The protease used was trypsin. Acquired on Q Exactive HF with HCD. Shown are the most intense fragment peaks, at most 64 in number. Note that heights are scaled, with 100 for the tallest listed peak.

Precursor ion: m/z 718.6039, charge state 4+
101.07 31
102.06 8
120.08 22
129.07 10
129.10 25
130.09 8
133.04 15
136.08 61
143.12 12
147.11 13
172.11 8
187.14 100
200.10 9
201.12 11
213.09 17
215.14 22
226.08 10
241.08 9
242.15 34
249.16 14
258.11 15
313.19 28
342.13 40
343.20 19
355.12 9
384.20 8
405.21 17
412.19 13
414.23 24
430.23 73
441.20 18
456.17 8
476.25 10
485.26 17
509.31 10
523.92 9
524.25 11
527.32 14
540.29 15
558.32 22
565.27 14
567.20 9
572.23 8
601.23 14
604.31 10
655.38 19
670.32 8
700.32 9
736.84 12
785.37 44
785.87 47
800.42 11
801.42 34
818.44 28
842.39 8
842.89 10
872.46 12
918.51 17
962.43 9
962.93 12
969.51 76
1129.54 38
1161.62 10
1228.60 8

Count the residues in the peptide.
A total of 25 residues.

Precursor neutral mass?
Neutral mass: 2870.386 Da; formula: (m/z − 1.00728) × 4.

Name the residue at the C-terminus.
Lysine [K].

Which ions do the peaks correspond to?
147.11 y1 +K, 430.23 y4 +PGE, 558.32 y5 +K, 801.42 y7 +GW, 872.46 y8 +A, 969.51 y9 +P, 485.26 y9++, 1129.54 y10 +C[Carbamidomethyl], 565.27 y10++, 1228.60 y11 +V, 736.84 y13++ +DE, 785.37 y14++ +P, 523.92 y14+++, 842.39 y15++ +N, 215.14 b2 +TL, 343.20 b3 +Q, 414.23 b4 +A, 527.32 b5 +L, 655.38 b6 +Q, 818.44 b7 +Y, 129.10 y1-H2O, 130.09 y1-NH3, 476.25 y9-H2O++, 670.32 y12-H2O++, 962.43 y17-NH3++, 509.31 b5-H2O, 800.42 b7-H2O, 187.14 a2, 129.07 int. AG, 172.11 int. QA-CO, 200.10 int. QA, 213.09 int. PD, 242.15 int. LQ, 258.11 int. QE, 313.19 int. LQA, 342.13 int. PDE, 405.21 int. LQY, 412.19 int. PAGW, 441.20 int. PDEV, 456.17 int. ENPD, 540.29 int. PAGWK, 601.23 int. PDEVC[Carbamidomethyl], 101.07 imm. Q, 102.06 imm. E, 133.04 imm. C(cam), 136.08 imm. Y, 524.25 y14+++ 13C, 785.87 y14++ 13C, 842.89 y15++ 13C, 962.93 y17-NH3++ 13C

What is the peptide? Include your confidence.
#1 TLQALQYIQENPDEVC[Carbamidomethyl]PAGWKPGEK (confidence 99%)

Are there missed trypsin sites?
No missed sites.

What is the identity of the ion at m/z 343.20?
The m/z 343.20 peak is b3, meaning the first 3 residues (TLQ), charge 1+.

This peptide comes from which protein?
2-Cys peroxiredoxin BAS1, chloroplastic (BAS1, Q96291, Arabidopsis thaliana), residues 226 to 250.

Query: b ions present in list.
b2, b3, b4, b5, b6 and b7.